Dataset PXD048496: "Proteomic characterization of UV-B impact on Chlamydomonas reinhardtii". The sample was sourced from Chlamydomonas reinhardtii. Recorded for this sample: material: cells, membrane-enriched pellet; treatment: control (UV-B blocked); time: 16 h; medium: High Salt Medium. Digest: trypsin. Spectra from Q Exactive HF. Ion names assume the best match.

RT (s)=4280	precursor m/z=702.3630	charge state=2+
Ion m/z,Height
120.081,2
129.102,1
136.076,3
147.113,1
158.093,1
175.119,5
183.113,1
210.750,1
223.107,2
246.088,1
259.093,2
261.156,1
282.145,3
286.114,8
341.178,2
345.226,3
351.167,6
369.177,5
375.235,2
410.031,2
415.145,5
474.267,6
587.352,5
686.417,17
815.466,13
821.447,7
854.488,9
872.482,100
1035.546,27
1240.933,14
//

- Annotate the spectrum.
  175.119 = y1 +R, 345.226 = y3 +GI, 474.267 = y4 +E, 587.352 = y5 +L, 686.417 = y6 +V, 815.466 = y7 +E, 872.482 = y8 +G, 1035.546 = y9 +Y, 282.145 = b3 +[Gln->pyro-Glu]-QVA, 369.177 = b4 +S, 158.093 = y1-NH3, 351.167 = b4-H2O, 183.113 = a2, 136.076 = Imm-Y

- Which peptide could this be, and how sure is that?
  [Gln->pyro-Glu]-QVASYGEVLEGIR, probability 0.99